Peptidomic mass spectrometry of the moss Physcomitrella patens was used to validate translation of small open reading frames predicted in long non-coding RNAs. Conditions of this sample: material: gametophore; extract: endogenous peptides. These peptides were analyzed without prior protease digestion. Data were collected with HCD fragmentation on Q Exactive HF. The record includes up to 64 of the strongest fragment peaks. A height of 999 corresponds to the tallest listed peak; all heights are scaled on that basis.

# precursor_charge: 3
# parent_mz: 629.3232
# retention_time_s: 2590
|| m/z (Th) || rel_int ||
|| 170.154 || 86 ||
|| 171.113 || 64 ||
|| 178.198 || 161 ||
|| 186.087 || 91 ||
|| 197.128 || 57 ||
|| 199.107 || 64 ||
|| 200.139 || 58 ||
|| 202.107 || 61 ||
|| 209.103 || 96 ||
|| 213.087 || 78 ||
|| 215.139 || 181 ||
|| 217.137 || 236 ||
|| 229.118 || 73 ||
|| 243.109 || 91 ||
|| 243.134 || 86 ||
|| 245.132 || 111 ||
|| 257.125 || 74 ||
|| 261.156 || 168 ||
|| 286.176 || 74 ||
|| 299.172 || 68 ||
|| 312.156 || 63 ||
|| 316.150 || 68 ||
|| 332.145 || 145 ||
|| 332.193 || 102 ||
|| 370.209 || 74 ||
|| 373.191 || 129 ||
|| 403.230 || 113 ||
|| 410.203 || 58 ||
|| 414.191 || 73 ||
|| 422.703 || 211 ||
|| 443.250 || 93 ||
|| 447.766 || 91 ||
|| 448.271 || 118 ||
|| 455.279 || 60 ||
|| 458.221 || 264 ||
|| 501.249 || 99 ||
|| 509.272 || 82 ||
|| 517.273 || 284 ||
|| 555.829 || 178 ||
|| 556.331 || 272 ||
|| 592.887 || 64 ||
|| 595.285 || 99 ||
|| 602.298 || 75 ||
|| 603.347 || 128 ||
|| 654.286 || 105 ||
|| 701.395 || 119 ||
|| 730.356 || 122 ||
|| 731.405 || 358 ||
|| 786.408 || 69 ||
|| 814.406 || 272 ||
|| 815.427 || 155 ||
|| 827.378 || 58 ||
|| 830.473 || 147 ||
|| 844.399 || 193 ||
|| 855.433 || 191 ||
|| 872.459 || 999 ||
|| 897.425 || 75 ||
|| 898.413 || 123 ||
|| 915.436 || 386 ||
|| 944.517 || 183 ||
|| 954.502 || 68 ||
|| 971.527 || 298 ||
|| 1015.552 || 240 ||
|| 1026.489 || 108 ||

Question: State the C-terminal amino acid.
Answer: That is asparagine (N).

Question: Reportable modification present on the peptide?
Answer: Negative.

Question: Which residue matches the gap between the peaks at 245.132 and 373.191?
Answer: Observed difference: 128.059. Matching residue: glutamine (Q). Residue mass: 128.059.

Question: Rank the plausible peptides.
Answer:
1) MLQQTQNAVGNALNAAKN (confidence 99%)

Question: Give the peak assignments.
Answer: 171.113 (int(AV)), 186.087 (int(NA)), 200.139 (int(AK)), 217.137 (a2+), 243.109 (int(QN)), 245.132 (b2+), 257.125 (int(QQ)), 261.156 (y2+), 299.172 (int(NAL)), 332.193 (y3+), 370.209 (int(LQQ)), 373.191 (b3+), 403.230 (y4+), 501.249 (b4+), 517.273 (y5+), 602.298 (b5+), 701.395 (y7+), 730.356 (b6+), 827.378 (b7-NH3+), 844.399 (b7+), 855.433 (y9-NH3+), 872.459 (y9+), 897.425 (b8-H2O+), 898.413 (b8-NH3+), 915.436 (b8+), 954.502 (y10-NH3+), 971.527 (y10+)